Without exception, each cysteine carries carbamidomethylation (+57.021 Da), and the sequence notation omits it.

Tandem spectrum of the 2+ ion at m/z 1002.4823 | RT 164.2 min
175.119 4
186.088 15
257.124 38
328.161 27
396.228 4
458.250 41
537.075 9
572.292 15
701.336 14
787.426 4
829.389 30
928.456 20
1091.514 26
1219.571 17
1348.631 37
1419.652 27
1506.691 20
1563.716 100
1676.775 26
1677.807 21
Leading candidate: GQAALGSAEQYVQENPWR
Probability correct: 99%
Modified residues: none
Share of listed intensity explained: 92%
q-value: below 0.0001
Precursor neutral mass: 2002.950 Da
Stretches of unproven order: G1-Q2, P16-W17
Matched peaks: 175.12 y1; 458.25 y3; 572.29 y4; 701.34 y5; 829.39 y6; 928.46 y7; 1091.51 y8; 1219.57 y9; 1348.63 y10; 1419.65 y11; 1506.69 y12; 1563.72 y13; 1676.78 y14; 186.09 b2; 257.12 b3; 328.16 b4

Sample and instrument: The sample derives from Pseudomonas putida KT2440. Sample conditions: strain: PaW85 (KT2440 isogenic); material: whole cells; genotype: wild type; medium: M9 glucose + casamino acids; time: mid-log phase. Proteolysis: trypsin. The instrument used was LTQ Orbitrap XL.